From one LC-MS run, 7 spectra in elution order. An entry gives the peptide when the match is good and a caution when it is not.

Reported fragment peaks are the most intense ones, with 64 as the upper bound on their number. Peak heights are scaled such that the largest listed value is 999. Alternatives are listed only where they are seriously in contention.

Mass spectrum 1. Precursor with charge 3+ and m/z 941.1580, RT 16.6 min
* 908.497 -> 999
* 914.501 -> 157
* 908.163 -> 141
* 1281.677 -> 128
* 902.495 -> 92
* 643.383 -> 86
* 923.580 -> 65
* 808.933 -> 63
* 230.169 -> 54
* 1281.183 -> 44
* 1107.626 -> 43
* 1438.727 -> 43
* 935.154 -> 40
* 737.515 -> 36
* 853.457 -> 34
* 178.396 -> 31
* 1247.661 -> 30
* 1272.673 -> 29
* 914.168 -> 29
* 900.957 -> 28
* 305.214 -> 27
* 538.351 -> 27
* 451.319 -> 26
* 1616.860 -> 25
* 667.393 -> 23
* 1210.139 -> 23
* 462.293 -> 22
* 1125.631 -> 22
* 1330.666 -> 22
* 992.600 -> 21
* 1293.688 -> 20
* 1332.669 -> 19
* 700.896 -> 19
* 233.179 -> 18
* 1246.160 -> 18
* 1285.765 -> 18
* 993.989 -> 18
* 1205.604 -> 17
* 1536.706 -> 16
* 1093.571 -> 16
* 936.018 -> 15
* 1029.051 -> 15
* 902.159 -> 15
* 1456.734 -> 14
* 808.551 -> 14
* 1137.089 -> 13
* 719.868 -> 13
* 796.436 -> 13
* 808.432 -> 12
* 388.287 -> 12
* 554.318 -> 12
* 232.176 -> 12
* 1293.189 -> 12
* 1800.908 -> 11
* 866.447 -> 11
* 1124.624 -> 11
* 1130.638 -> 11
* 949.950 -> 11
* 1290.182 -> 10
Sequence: (tmtpro)-K(tmtpro)ADS(ph)DSEDK(tmtpro)GEESK(tmtpro) - 90%
Assignments:
ion	m/z
y1	451.319
y2	538.351
y3	667.393
y4	796.436
y5	853.457
y6	1285.765
y6++	643.383
y7++	700.896
y9	1616.860
y9++	808.933
y10++	866.447
y11++	949.950
b1	737.515
b2	808.551
b3	923.580
b3++	462.293
b5	1205.604
b8	1536.706
y11-H3PO4	1800.908
y11-H3PO4++	900.957
y13-H3PO4++	993.989
b4-H3PO4	992.600
b5-H3PO4	1107.626
b5-H3PO4++	554.318
b8-H3PO4	1438.727
b8-H3PO4++	719.868
b9-H3PO4++	936.018
b11-H3PO4++	1029.051
b12-H3PO4++	1093.571
b13-H3PO4++	1137.089
precursor-H3PO4+++	908.497
precursor-H2O+++	935.154
whole tag	305.214

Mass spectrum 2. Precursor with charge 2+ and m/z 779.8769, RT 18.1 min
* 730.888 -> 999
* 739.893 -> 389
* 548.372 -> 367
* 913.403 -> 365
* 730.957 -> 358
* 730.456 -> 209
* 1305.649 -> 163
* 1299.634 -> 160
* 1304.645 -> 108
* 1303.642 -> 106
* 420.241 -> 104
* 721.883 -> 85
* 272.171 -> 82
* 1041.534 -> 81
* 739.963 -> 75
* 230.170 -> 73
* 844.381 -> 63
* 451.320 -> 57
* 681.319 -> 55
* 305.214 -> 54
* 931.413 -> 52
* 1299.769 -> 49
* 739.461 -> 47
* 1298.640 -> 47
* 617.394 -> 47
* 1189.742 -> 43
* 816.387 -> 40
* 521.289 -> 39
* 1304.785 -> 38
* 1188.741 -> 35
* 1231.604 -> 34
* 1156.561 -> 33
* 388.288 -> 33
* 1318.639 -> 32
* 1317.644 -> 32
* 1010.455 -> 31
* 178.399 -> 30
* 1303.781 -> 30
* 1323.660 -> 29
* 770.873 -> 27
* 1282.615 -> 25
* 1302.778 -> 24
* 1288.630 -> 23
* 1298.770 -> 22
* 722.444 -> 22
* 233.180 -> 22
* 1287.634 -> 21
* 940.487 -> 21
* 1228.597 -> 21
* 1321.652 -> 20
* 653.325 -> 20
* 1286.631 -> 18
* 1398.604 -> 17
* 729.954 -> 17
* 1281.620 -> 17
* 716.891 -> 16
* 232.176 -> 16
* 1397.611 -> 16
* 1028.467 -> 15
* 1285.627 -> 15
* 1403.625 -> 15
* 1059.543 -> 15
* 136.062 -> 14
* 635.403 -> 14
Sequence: (tmtpro)-DTC(cam)YS(ph)PK(tmtpro) - 99%
Assignments:
ion	m/z
y1	451.320
y2	548.372
b1	420.241
b2	521.289
b3	681.319
b4	844.381
y3-H3PO4	617.394
y5-H3PO4	940.487
y6-H3PO4	1041.534
b5-H3PO4	913.403
b6-H3PO4	1010.455
a3	653.325
a4	816.387
precursor-H3PO4++	730.888
precursor-H2O++	770.873
whole tag	305.214

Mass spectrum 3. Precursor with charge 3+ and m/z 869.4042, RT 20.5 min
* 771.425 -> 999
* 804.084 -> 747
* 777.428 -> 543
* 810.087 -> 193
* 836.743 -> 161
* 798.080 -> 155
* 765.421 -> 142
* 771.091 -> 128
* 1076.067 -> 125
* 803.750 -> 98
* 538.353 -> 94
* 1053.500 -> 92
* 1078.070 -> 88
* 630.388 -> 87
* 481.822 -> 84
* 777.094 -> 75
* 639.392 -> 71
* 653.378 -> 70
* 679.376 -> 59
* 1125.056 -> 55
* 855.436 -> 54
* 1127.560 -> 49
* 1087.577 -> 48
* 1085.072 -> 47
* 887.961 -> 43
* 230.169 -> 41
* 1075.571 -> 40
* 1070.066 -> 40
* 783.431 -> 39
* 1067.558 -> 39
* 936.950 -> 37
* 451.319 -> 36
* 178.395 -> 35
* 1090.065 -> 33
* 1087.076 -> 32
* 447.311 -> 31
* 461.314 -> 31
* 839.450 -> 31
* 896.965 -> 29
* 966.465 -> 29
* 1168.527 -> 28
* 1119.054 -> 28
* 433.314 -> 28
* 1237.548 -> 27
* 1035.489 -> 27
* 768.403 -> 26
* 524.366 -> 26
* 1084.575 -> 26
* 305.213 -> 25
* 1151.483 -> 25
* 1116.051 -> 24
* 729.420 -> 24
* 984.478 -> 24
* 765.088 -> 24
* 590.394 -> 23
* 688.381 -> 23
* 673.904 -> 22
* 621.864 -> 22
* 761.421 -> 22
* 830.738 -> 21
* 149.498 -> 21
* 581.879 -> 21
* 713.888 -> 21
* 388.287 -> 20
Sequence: (tmtpro)-RK(tmtpro)S(ph)LS(ph)DS(ph)ESDDSK(tmtpro) - 98%
Assignments:
ion	m/z
y1	451.319
y2	538.353
y3	653.378
y4	768.403
y5	855.436
y6	984.478
y7	1151.483
b1	461.314
b2++	447.311
y6-H2O	966.465
y7-H3PO4	1053.500
y8-H3PO4	1168.527
b3-H3PO4++	481.822
b5-H3PO4++	621.864
b6-H3PO4++	679.376
precursor-H3PO4+++	836.743
whole tag	305.213

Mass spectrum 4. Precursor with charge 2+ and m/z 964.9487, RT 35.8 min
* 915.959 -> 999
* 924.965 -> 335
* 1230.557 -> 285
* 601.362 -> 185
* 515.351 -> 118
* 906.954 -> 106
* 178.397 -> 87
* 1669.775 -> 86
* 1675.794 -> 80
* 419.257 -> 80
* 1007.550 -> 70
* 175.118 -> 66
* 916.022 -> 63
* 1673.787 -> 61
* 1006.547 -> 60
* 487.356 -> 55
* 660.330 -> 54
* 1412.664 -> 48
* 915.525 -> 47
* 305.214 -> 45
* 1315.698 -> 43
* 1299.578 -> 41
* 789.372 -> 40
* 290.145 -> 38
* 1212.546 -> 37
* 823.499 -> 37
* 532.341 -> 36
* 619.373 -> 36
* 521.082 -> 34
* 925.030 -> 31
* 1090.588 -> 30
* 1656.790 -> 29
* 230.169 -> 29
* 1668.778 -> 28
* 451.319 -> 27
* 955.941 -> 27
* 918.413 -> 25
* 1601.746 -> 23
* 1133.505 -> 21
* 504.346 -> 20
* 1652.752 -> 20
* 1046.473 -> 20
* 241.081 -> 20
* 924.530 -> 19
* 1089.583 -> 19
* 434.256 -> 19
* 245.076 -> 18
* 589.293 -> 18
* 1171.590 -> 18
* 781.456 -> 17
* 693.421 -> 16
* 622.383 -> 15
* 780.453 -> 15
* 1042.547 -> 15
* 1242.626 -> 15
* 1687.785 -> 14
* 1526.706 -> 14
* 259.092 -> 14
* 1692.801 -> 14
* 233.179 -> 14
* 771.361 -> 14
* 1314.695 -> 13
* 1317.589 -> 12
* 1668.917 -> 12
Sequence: (tmtpro)-NLS(ph)PSQEEAGLEDGV - 90% / (tmtpro)-NLSPS(ph)QEEAGLEDGV - 10%
The fragments leave the site open.
Assignments under the best match:
ion	m/z
y6	589.293
y7	660.330
y8	789.372
y9	918.413
y10	1046.473
y11	1133.505
y12	1230.557
b1	419.257
b2	532.341
y8-H2O	771.361
y12-H2O	1212.546
y13-H3PO4	1299.578
y14-H3PO4	1412.664
b3-H3PO4	601.362
b7-H3PO4	1042.547
b8-H3PO4	1171.590
b9-H3PO4	1242.626
b13-H3PO4	1656.790
a2	504.346
precursor-H3PO4++	915.959
precursor-H2O++	955.941

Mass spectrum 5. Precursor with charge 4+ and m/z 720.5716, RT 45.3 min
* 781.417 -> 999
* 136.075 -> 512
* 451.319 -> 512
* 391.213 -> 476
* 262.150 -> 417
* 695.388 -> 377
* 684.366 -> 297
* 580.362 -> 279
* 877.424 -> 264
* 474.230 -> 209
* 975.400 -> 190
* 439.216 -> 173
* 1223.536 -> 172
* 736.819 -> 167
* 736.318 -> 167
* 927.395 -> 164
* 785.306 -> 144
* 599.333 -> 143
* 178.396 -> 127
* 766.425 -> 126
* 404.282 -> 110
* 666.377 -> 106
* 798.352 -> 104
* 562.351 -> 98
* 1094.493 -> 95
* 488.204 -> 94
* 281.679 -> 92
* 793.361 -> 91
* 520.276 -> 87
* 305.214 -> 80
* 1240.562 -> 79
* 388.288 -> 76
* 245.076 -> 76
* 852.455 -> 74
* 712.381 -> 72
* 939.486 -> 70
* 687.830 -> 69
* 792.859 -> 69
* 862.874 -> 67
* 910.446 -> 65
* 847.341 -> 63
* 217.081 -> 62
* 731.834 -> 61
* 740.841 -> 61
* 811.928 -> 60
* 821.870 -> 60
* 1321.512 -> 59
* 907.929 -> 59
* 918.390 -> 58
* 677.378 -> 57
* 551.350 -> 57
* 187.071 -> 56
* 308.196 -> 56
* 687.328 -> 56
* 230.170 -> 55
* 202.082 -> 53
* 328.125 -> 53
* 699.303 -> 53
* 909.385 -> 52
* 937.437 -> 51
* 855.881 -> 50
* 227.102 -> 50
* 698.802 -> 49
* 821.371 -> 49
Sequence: (tmtpro)-S(ph)RS(ph)PT(ph)PPSSAGLGSNSAPPIPDSR - 80%
Assignments:
ion	m/z
y2	262.150
y4	474.230
y6	684.366
y7	781.417
y7++	391.213
y8	852.455
y9	939.486
b11++	785.306
b5-H3PO4	975.400
b5-H3PO4++	488.204
b11-H3PO4++	736.318
b12-H3PO4++	792.859
b13-H3PO4++	821.371
int PPI	308.196
int PPIPD	520.276
whole tag	305.214
b11-H3PO4++ isotope	736.819
b12-H3PO4++ isotope	793.361
b13-H3PO4++ isotope	821.870

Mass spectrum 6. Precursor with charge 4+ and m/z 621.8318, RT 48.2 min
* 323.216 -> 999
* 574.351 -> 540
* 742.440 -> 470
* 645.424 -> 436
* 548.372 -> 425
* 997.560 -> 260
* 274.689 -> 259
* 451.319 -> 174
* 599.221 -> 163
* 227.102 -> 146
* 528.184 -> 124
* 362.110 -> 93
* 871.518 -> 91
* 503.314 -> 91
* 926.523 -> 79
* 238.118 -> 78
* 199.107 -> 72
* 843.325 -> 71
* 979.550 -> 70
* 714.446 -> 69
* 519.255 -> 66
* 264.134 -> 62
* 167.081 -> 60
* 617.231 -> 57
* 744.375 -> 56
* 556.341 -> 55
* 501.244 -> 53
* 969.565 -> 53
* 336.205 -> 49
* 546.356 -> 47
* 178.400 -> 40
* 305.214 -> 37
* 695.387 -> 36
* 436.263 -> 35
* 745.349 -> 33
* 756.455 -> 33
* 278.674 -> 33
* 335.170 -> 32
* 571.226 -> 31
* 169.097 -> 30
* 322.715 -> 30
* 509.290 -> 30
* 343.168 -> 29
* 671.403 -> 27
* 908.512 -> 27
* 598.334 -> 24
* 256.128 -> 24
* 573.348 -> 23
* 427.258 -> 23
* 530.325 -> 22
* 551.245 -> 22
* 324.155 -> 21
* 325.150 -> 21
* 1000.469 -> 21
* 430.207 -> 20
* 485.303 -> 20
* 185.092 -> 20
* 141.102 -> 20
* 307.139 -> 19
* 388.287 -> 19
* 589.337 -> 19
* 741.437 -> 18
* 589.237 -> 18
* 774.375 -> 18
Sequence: (tmtpro)-PTAPAPSAPPS(ph)PSAPEPPK(tmtpro) - 80% / (tmtpro)-PTAPAPSAPPSPS(ph)APEPPK(tmtpro) - 15%
The fragments leave the site open.
Assignments under the best match:
ion	m/z
y1	451.319
y2	548.372
y2++	274.689
y3	645.424
y3++	323.216
y5	871.518
y5++	436.263
y11++	744.375
b2	503.314
b3	574.351
b4	671.403
b5	742.440
b7	926.523
b8	997.560
y4-H2O	756.455
y5-H2O++	427.258
y9-H3PO4++	598.334
y11-H3PO4++	695.387
b2-H2O	485.303
b3-H2O	556.341
b7-H2O	908.512
b8-H2O	979.550
a3	546.356
a5	714.446
a8	969.565
int AP-CO	141.102
int PS-H2O	167.081
int AP	169.097
int PS	185.092
int PE-CO	199.107
int PE	227.102
int APS-H2O	238.118
int APS	256.128
int PEP	324.155
int PPS(ph)	362.110
int PSAPPS(ph)	617.231
whole tag	305.214

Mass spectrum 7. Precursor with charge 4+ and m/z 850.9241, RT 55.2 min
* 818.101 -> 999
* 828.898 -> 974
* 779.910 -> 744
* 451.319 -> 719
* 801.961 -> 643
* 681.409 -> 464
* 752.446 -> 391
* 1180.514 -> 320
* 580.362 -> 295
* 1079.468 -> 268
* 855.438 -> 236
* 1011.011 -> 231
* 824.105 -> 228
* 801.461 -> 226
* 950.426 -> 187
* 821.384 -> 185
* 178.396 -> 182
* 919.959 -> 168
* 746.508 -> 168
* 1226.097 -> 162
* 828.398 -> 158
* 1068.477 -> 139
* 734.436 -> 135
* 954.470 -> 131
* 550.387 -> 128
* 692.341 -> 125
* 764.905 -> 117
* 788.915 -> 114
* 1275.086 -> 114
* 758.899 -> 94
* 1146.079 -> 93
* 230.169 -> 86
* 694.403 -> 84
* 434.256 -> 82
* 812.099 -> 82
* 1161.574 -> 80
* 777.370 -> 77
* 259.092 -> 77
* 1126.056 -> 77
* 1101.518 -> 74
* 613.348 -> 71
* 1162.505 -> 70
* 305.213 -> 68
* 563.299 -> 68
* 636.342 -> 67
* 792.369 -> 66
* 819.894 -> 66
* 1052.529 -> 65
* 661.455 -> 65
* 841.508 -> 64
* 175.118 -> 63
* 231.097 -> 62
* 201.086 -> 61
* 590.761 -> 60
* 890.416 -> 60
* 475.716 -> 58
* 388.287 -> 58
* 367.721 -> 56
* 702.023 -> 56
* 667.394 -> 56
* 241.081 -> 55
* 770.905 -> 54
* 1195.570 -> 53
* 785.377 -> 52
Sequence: (tmtpro)-EEEEEETPK(tmtpro)ES(ph)LTEAEVATEK(tmtpro) selected as M+1 - 95%
Assignments:
ion	m/z
y1	451.319
y2	580.362
y3	681.409
y4	752.446
b1	434.256
b2	563.299
b3	692.341
b4	821.384
b5	950.426
b6	1079.468
b7	1180.514
b9++	855.438
b10++	919.959
b16++	1275.086
y4-H2O	734.436
y4-H2O++	367.721
b7-H2O	1162.505
b11-H3PO4++	954.470
b12-H3PO4++	1011.011
b13-H2O++	1101.518
b14-H3PO4++	1126.056
b15-H3PO4++	1161.574
b16-H3PO4++	1226.097
int EA	201.086
int ET	231.097
int EE-H2O	241.081
int EE	259.092
whole tag	305.213

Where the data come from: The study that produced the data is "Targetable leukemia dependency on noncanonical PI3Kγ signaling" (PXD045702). The sample was prepared from Homo sapiens. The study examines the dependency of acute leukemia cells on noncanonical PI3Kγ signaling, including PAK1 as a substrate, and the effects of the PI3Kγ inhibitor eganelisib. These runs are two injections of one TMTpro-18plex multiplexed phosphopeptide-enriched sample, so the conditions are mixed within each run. Sample details: extract: phosphopeptide enrichment (Fe-NTA). Digestion was done with trypsin. Data were collected with HCD fragmentation on Orbitrap Fusion Lumos.